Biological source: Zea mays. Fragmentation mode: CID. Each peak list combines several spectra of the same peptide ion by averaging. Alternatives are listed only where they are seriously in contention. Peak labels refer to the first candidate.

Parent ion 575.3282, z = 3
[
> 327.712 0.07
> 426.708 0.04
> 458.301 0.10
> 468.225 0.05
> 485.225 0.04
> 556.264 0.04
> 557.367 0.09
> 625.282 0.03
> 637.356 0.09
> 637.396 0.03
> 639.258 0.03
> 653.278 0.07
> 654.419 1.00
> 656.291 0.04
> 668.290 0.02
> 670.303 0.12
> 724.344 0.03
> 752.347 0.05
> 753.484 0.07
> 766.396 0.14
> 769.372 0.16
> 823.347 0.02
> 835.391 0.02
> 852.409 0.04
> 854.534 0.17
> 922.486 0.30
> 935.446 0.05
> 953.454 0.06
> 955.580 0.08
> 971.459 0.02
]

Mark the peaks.
458.301: y4 | 557.367: y5 +V | 654.419: y6 +P | 327.712: y6 2+ | 753.484: y7 +V | 854.534: y8 +T | 955.580: y9 +T | 485.225: b5 | 556.264: b6 +A | 670.303: b7 +N | 769.372: b8 +V | 971.459: b10 +TT | 637.396: y6-NH3 | 653.278: b7-NH3 | 752.347: b8-NH3 | 852.409: b9-H2O | 953.454: b10-H2O

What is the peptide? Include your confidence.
{"LAGQDANVTTVPVAVLR": "99%"}